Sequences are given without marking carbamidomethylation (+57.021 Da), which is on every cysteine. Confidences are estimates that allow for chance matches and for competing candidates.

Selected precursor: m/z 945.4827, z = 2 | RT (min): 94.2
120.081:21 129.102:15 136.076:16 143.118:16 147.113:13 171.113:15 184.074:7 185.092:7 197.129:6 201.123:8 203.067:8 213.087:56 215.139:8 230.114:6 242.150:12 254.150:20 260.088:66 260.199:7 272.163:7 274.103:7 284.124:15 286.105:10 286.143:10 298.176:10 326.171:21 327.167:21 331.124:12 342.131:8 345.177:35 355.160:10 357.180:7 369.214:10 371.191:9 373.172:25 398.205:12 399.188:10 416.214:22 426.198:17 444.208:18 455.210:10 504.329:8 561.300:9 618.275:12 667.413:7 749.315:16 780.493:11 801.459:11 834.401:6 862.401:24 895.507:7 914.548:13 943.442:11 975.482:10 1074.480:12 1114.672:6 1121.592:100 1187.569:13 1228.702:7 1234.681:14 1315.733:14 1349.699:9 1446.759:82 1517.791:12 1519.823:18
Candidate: SN(deam)GLAPDIPEDLYMLIK (0.98)
Modified residues: deamidation on N2
Calculated mass: 1888.9492 Da
Explained intensity: 65%
Cleavages seen: 9 of 16
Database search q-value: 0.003
Measured neutral mass: 1888.951 Da
Labelled peaks: y9 = 1121.59 | y12 = 1446.76 | b3 = 260.09 | internal PD = 213.09 | a4 = 345.18 | b4 = 373.17 | a5 = 416.21 | internal PDI = 326.17 | b5 = 444.21 | b5-H2O = 426.20 | internal GL-CO = 143.12 | imm(Y) = 136.08 | internal PEDLYM = 749.32 | internal GL = 171.11 | internal APD = 284.12 | y1-H2O = 129.10 | y10 = 1234.68 | y1 = 147.11 | y13 = 1517.79 | internal PEDLY = 618.28 | internal GLA = 242.15 | internal N(deam)GL = 286.14 | b4-H2O = 355.16 | y11 = 1349.70 | y9²⁺ = 561.30 | b2 = 203.07 | internal PED = 342.13 | internal N(deam)GLA = 357.18 | y2 = 260.20 | internal PD-CO = 185.09

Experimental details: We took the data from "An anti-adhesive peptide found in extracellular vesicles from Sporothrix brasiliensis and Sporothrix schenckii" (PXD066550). The origin of the sample is Sporothrix sp. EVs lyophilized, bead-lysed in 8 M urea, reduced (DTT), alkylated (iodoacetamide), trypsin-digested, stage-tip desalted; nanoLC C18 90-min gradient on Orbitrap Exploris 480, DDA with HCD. The peptides come from proteins digested with trypsin. Acquisition: HCD on Orbitrap Exploris 480.